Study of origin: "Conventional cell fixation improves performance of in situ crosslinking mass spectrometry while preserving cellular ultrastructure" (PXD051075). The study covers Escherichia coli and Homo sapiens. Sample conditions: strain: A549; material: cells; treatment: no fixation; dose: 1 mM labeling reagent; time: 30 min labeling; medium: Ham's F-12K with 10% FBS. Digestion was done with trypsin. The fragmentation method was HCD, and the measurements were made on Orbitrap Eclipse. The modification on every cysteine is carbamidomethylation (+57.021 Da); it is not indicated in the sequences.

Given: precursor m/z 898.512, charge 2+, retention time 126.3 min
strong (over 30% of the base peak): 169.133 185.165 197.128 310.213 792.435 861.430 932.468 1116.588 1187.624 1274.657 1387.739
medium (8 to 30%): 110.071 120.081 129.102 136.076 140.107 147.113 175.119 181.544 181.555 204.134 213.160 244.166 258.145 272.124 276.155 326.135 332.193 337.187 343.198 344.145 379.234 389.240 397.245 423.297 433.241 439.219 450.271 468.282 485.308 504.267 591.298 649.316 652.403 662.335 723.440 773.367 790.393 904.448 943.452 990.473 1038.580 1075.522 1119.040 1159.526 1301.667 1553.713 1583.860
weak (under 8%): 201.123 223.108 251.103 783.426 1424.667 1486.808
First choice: LVPVLSAK[Propionyl]AAQASDLEK
Certainty: 0.90
Mods: propionylation on K8
Chemical formula: C80H138N20O26
Bonds covered: 15 of 16
Protein match: Transaldolase (TALDO1, P37837)
Protein positions: 270-286
Taxon: Homo sapiens
Measured neutral mass: 1795.009 Da
Residues whose order the peaks leave open: L1-V2
Labelled peaks:
m/z 1274.657: y12
m/z 197.128: int. VP
m/z 932.468: y9
m/z 169.133: int. VP-CO
m/z 792.435: y15++
m/z 1116.588: y10
m/z 1387.739: y13
m/z 310.213: b3
m/z 861.430: y8
m/z 1187.624: y11
m/z 185.165: a2
m/z 662.335: y6
m/z 790.393: y7
m/z 129.102: y1-H2O
m/z 1583.860: y15
m/z 591.298: y5
m/z 147.113: y1
m/z 397.245: int. PVLS
m/z 213.160: b2
m/z 652.403: int. PVLSAK[Propionyl]
m/z 343.198: int. SAK[Propionyl]
m/z 276.155: y2
m/z 504.267: y4
m/z 258.145: y2-H2O
m/z 773.367: y7-NH3
m/z 389.240: y3
m/z 468.282: int. PVLSA
m/z 783.426: y15-H2O++
m/z 1486.808: y14
m/z 201.123: int. LS